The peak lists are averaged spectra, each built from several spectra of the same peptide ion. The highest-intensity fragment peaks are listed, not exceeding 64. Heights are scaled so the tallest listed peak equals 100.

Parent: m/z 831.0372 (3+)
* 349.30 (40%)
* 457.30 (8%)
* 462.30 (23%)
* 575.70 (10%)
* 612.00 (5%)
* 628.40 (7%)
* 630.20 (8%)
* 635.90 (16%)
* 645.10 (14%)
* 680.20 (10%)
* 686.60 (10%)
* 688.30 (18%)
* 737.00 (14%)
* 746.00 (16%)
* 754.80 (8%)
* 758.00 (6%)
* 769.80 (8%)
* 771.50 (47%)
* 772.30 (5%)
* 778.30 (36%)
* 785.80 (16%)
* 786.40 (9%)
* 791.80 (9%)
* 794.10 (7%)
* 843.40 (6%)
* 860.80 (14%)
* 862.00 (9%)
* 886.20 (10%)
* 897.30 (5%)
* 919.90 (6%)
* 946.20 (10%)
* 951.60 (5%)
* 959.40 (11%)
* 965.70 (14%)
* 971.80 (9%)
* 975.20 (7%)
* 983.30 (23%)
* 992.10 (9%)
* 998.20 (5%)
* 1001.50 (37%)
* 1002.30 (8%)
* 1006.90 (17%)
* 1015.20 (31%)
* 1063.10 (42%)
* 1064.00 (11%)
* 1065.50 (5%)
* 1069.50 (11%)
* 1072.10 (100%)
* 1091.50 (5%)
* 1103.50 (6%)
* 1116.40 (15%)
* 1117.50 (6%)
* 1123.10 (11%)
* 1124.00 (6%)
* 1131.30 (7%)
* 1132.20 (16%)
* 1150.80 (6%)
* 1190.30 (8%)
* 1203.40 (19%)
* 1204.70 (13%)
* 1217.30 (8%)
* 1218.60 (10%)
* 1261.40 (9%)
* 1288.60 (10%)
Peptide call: YHGFDM[Oxidation]TDFSASDDDPVLITTK - 90%
Chemical formula: C109H159N25O40S | Matched intensity: 55% | Bond coverage: 8 of 21 | Taxon: Schizosaccharomyces pombe | Residues the ladder does not order: Y1-D8, F9-S10, P16-L18, T20-K22
Marked peaks:
* 349.30 (40%) y3
* 457.30 (8%) ?
* 462.30 (23%) y4
* 575.70 (10%) ?
* 612.00 (5%) ?
* 628.40 (7%) ?
* 630.20 (8%) ?
* 635.90 (16%) b11-H2O^2
* 645.10 (14%) b11^2
* 680.20 (10%) ?
* 686.60 (10%) ?
* 688.30 (18%) b12^2
* 737.00 (14%) b13-H2O^2
* 746.00 (16%) b13^2 or y14-H2O^2
* 754.80 (8%) y14^2
* 758.00 (6%) ?
* 769.80 (8%) ?
* 771.50 (47%) y7
* 772.30 (5%) ?
* 778.30 (36%) ?
* 785.80 (16%) ?
* 786.40 (9%) ?
* 791.80 (9%) ?
* 794.10 (7%) ?
* 843.40 (6%) ?
* 860.80 (14%) b15^2
* 862.00 (9%) ?
* 886.20 (10%) ?
* 897.30 (5%) ?
* 919.90 (6%) ?
* 946.20 (10%) ?
* 951.60 (5%) ?
* 959.40 (11%) ?
* 965.70 (14%) ?
* 971.80 (9%) ?
* 975.20 (7%) ?
* 983.30 (23%) b8
* 992.10 (9%) ?
* 998.20 (5%) ?
* 1001.50 (37%) y9
* 1002.30 (8%) ?
* 1006.90 (17%) ?
* 1015.20 (31%) b18^2
* 1063.10 (42%) b19-H2O^2
* 1064.00 (11%) ?
* 1065.50 (5%) ?
* 1069.50 (11%) ?
* 1072.10 (100%) b19^2
* 1091.50 (5%) ?
* 1103.50 (6%) ?
* 1116.40 (15%) y10
* 1117.50 (6%) y10 M+1
* 1123.10 (11%) ?
* 1124.00 (6%) ?
* 1131.30 (7%) ?
* 1132.20 (16%) ?
* 1150.80 (6%) ?
* 1190.30 (8%) ?
* 1203.40 (19%) y11
* 1204.70 (13%) ?
* 1217.30 (8%) b10
* 1218.60 (10%) ?
* 1261.40 (9%) ?
* 1288.60 (10%) b11

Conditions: Sampled organism(s): Schizosaccharomyces pombe. Fragmented using CID. Fragment masses are of low resolution, good to about 0.5 m/z.